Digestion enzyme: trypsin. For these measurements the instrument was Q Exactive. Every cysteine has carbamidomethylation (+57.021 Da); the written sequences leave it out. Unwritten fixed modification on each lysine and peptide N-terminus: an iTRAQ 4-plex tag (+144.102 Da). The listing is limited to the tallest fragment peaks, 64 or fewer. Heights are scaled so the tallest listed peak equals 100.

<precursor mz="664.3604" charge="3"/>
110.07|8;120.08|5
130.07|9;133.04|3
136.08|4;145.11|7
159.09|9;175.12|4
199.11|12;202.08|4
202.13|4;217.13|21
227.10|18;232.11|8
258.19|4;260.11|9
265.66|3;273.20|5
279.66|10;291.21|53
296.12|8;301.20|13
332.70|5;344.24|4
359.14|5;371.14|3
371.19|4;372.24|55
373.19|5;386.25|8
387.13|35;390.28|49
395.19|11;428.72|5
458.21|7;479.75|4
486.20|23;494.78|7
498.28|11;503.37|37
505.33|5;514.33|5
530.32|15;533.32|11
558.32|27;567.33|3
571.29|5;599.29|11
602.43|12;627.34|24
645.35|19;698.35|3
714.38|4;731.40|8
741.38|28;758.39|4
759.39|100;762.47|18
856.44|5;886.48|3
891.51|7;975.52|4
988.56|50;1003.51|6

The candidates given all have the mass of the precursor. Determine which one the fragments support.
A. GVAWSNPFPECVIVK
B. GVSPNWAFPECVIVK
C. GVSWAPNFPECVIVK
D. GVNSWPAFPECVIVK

Which one? A, GVAWSNPFPECVIVK. A count of matched b and y ions gives 16 for A, 12 for B, 13 for C and 12 for D.

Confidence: confident
Matched peaks:
imm. F 120.08
imm. C(cam) 133.04
tag ion 145.11
imm. W 159.09
int PE-CO 199.11
int SN 202.08
b1 202.13
int PE 227.10
int CV-CO 232.11
int CV 260.11
a2 273.20
y1 291.21
b2 301.20
a3 344.24
b3 372.24
int CVI 373.19
int PEC 387.13
y2 390.28
int PECV 486.20
y7²⁺ 494.78
y3 503.37
a4 530.32
b4 558.32
int PECVI 599.29
y4 602.43
b5-H2O 627.34
b5 645.35
int PECVIV 698.35
a6 731.40
b6-H2O 741.38
b6 759.39
y5 762.47
b7 856.44
y6 891.51
a8 975.52
y7 988.56
b8 1003.51